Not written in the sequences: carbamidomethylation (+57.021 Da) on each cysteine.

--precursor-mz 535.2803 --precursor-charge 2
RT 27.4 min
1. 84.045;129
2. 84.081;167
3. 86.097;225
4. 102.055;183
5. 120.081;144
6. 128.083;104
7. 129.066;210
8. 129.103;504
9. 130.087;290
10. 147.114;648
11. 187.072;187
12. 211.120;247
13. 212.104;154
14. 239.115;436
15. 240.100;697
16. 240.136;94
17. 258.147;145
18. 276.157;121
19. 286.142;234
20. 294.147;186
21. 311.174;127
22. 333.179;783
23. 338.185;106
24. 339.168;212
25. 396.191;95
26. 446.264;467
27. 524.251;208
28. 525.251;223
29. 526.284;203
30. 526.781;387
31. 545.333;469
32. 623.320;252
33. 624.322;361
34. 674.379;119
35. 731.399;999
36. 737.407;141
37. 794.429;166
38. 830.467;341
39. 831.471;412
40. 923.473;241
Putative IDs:
  (-17.03)-QQVGEVLGEK, 0.99
Modifications: cyclisation to pyroglutamate on the N-terminus | Theoretical neutral mass: 1068.5451 Da | Matched intensity: 66% | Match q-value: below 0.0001
Fragment annotation: 147.114 y_1 +K, 276.157 y_2 +E, 333.179 y_3 +G, 446.264 y_4 +L, 545.333 y_5 +V, 674.379 y_6 +E, 731.399 y_7 +G, 830.467 y_8 +V, 240.100 b_2 +(-17.03)-QQ, 339.168 b_3 +V, 396.191 b_4 +G, 129.103 y_1-H2O, 130.087 y_1-NH3, 258.147 y_2-H2O, 84.045 a_1, 212.104 a_2, 311.174 a_3, 526.284 p-H2O^2, 187.072 internal-GE, 286.142 internal-VGE, 84.081 imm(K-NH3), 86.097 imm(L/I), 102.055 imm(E)

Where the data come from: Organism: Prevotella intermedia ATCC 25611 = DSM 20706. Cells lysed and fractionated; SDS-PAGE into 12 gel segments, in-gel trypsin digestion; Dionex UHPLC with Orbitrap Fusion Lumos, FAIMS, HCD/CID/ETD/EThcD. Sample details: strain: ATCC 25611. Protein digestion was performed with trypsin. Acquisition was done on Orbitrap Fusion Lumos.